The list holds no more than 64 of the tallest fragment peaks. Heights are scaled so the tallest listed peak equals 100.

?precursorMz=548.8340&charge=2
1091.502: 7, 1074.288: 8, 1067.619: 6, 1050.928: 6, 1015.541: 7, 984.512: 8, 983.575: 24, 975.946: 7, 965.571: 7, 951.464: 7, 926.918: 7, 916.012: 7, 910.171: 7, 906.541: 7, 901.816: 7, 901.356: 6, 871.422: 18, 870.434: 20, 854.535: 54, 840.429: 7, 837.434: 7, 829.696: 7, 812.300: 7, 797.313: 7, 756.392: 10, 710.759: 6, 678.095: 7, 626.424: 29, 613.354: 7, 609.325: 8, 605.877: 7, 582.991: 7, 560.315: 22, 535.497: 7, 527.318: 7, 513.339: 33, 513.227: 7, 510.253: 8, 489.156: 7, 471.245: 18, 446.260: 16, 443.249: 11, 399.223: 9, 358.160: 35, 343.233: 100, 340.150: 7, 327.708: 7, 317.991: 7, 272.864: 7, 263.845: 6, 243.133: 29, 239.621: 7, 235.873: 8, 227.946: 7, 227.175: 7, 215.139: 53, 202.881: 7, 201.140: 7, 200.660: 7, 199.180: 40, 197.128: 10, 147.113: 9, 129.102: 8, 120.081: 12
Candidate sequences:
#1 IEDLIGIPVK, probability 99%
Mods: none
Elemental formula: C51H89N11O15
Calculated monoisotopic mass: 1095.6540 Da
Bonds covered: 7 of 9
Protein's organism: Chlamydomonas reinhardtii
Observed mass: 1095.653 Da
Matched peaks: 147.113 is y_1, 343.233 is y_3, 513.339 is y_5, 626.424 is y_6, 854.535 is y_8, 983.575 is y_9, 243.133 is b_2, 358.160 is b_3, 471.245 is b_4, 129.102 is y_1-H2O, 965.571 is y_9-H2O, 340.150 is b_3-H2O, 215.139 is a_2, 443.249 is a_4, 197.128 is internal PV, 199.180 is internal LI-CO, 227.175 is internal LI, 399.223 is internal DLIG

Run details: The sample analysed here came from Chlamydomonas reinhardtii. Sample details: material: soluble secretome of mating gametes; extract: SDS-PAGE gel slice, tryptic digest. Proteins were proteolysed with trypsin. Spectra from Orbitrap Fusion.